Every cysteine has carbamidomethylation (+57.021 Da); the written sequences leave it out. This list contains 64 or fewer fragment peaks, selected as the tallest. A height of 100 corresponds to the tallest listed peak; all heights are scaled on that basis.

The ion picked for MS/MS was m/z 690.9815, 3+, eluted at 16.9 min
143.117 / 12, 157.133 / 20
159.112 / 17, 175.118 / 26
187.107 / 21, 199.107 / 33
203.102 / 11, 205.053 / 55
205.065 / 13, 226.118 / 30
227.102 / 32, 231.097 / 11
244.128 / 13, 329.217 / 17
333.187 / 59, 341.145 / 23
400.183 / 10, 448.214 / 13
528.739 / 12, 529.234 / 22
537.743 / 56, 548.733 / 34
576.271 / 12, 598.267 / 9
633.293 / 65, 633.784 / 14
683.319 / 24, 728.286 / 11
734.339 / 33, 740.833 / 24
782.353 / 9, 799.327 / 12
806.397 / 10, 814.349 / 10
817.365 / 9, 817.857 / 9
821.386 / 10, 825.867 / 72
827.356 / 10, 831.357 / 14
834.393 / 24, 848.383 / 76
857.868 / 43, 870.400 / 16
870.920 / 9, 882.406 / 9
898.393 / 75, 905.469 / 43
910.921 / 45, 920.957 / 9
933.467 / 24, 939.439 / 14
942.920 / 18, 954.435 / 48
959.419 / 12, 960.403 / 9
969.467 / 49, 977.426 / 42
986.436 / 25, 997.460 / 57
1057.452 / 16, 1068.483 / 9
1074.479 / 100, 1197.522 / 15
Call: VSGISM(ox)DVAVPENTGQDSAR with a sodium ion in place of a proton (+21.982 Da) (unlocalised) (confidence 90%)
Observed mass: 2069.923 Da
Peak identities: 175.118 = y(1), 333.187 = y(3), 448.214 = y(4), 576.271 = y(5), 633.293 = y(6), 734.339 = y(7), 848.383 = y(8), 977.426 = y(9), 1074.479 = y(10), 537.743 = y(10)^2+, 740.833 = y(14)^2+, 814.349 = y(15)^2+, 857.868 = y(16)^2+, 942.920 = y(18)^2+, 986.436 = y(19)^2+, 187.107 = b(2), 244.128 = b(3), 728.286 = b(7), 827.356 = b(8), 898.393 = b(9), 997.460 = b(10), 831.357 = y(8)-NH3, 959.419 = y(9)-H2O, 960.403 = y(9)-NH3, 1057.452 = y(10)-NH3, 528.739 = y(10)-H2O^2+, 529.234 = y(10)-NH3^2+, 782.353 = y(15)-CH4SO^2+, 825.867 = y(16)-CH4SO^2+, 910.921 = y(18)-CH4SO^2+, 954.435 = y(19)-CH4SO^2+, 226.118 = b(3)-H2O, 834.393 = b(9)-CH4SO, 933.467 = b(10)-CH4SO, 159.112 = a(2), 870.400 = a(9), 969.467 = a(10), 199.107 = internal-PE-CO, 227.102 = internal-PE, 341.145 = internal-PEN

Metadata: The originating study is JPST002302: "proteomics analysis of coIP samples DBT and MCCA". The material is from Mus musculus. Experimental condition: genotype: wild type; treatment: anti-MCCA antibody pull-down. The protease used was trypsin. Recorded with HCD fragmentation (instrument: Q Exactive).